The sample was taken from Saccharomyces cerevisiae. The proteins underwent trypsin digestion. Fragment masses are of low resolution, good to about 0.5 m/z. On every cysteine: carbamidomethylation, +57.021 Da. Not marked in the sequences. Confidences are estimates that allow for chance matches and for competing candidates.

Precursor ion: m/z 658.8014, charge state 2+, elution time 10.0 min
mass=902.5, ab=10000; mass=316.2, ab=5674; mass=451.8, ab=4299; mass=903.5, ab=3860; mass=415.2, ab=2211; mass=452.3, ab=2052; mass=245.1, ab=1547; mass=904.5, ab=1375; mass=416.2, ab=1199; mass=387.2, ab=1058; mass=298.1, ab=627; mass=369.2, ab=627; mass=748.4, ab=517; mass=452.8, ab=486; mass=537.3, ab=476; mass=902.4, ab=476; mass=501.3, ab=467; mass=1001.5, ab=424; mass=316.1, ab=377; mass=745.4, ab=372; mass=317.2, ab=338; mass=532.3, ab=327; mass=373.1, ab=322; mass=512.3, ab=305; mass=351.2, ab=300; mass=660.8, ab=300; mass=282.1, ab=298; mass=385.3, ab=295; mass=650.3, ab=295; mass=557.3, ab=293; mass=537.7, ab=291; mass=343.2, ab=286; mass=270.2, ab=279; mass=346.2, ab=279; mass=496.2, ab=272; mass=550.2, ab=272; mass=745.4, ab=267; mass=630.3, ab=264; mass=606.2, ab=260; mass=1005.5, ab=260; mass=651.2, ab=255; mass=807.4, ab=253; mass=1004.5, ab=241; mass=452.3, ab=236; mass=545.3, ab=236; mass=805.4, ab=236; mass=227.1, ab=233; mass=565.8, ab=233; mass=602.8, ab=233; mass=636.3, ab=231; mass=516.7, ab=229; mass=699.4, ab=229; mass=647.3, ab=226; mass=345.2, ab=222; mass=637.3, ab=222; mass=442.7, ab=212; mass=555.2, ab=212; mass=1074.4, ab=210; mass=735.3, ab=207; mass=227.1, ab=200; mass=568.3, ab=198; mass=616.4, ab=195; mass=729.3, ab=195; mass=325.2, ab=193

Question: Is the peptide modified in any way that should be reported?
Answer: None to report.

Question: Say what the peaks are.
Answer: b2-H2O 227.1, b2 245.1, b3-H2O 298.1, b3 316.2, y3-H2O 385.3, a4 387.2, b4 415.2, y8^2+ 451.8, y9^2+ 501.3, b5 512.3, y4 532.3, y5-NH3 630.3, y5 647.3, y6 748.4, y7 805.4, y8 902.5, y8 isotope 903.5, y9 1001.5

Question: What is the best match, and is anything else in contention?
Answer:
- EDAVPGTDEEVR | 0.99

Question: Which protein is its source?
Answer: Tricalbin-3 (TCB3, Q03640), residues 522 to 533.

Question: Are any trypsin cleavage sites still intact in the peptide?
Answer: Zero missed sites.

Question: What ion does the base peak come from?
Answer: The annotation at m/z 902.5 is y8, which stands for the last 8 residues (PGTDEEVR), charge 1+.

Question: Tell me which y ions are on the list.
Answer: y4, y5, y6, y7, y8 and y9.